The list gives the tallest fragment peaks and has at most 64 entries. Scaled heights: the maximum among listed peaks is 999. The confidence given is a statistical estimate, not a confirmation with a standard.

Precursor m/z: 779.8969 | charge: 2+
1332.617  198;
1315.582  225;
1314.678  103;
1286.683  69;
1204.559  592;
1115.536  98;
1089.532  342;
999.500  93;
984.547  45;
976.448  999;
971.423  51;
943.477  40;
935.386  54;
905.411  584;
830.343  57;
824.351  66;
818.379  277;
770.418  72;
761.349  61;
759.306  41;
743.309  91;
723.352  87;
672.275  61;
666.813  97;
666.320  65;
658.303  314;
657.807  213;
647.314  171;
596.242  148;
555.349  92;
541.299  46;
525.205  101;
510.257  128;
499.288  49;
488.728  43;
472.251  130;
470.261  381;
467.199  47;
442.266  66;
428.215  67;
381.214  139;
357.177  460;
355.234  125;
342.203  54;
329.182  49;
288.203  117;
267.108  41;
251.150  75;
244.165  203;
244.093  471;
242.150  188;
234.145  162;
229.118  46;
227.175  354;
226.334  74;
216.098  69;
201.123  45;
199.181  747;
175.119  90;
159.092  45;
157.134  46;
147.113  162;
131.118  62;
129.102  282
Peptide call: ILQDIASGNHEFSK
Assignment confidence: secure
Alternative assignments: none
Elemental formula: C68H107N19O23; Error: +0.3 ppm; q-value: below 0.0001; Species: Rattus norvegicus; Order not shown by the fragments: G8-N9
Peaks accounted for: 129.102 is y1-H2O, 147.113 is y1, 199.181 is a2, 201.123 is internal DI-CO, 216.098 is internal ASG, 227.175 is b2, 229.118 is internal DI, 234.145 is y2, 242.150 is internal LQ, 244.093 is internal QD, 267.108 is internal HE, 329.182 is internal IASG, 355.234 is b3, 357.177 is internal LQD, 381.214 is y3, 428.215 is internal QDIA, 442.266 is a4, 470.261 is b4, 488.728 is y9++, 510.257 is y4, 647.314 is y5, 657.807 is y12-H2O++, 658.303 is y12-NH3++, 666.813 is y12++, 723.352 is y13++, 818.379 is y7, 905.411 is y8, 976.448 is y9, 1089.532 is y10, 1204.559 is y11, 1315.582 is y12-NH3, 1332.617 is y12

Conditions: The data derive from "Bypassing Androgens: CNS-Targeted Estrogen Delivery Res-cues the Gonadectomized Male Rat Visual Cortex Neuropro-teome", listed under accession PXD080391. Derived from Rattus norvegicus. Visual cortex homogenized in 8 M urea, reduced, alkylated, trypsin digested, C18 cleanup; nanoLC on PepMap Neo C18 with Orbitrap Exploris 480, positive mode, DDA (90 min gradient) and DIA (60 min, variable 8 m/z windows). Recorded for this sample: strain: Brown Norway; material: visual cortex. The sample was digested using trypsin. The data come from Orbitrap Exploris 480.